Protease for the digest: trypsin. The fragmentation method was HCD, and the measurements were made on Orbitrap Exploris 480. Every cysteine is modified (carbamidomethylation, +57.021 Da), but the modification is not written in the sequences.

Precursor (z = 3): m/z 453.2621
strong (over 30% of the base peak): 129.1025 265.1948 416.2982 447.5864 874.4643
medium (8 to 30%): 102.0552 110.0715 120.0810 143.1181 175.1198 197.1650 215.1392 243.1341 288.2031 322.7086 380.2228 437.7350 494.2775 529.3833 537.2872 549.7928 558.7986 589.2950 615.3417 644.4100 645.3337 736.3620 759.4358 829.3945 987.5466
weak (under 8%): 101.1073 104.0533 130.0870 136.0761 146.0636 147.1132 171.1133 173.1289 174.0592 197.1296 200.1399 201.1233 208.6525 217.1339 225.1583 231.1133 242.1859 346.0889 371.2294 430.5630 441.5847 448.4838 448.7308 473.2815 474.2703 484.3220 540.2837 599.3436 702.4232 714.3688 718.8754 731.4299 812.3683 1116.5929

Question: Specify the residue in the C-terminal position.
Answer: Arginine (R)

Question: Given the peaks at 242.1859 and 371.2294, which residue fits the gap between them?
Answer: Measured gap 129.0435 versus residue mass 129.0426: a match to glutamate (E).

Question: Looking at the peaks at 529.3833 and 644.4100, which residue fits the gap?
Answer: With a residue mass of 115.0269, aspartate (D) matches the gap of 115.0267.

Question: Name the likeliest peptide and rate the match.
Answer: KLEIDDDLKLR (confidence 0.99)

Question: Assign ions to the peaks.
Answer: 101.1073 a1; 102.0552 imm. E; 175.1198 y1; 200.1399 y3-17(2+); 208.6525 y3(2+); 215.1392 int. LE-28; 225.1583 b2-17; 242.1859 b2; 243.1341 int. LE; 265.1948 y4(2+); 288.2031 y2; 322.7086 y5(2+); 346.0889 int. DDD; 371.2294 b3; 380.2228 y6(2+); 416.2982 y3; 437.7350 y7(2+); 447.5864 prec-17(3+); 494.2775 y8(2+); 529.3833 y4; 549.7928 y9-18(2+); 558.7986 y9(2+); 599.3436 b5; 615.3417 y10(2+); 644.4100 y5; 714.3688 b6; 759.4358 y6; 812.3683 b7-17; 829.3945 b7; 874.4643 y7; 987.5466 y8; 1116.5929 y9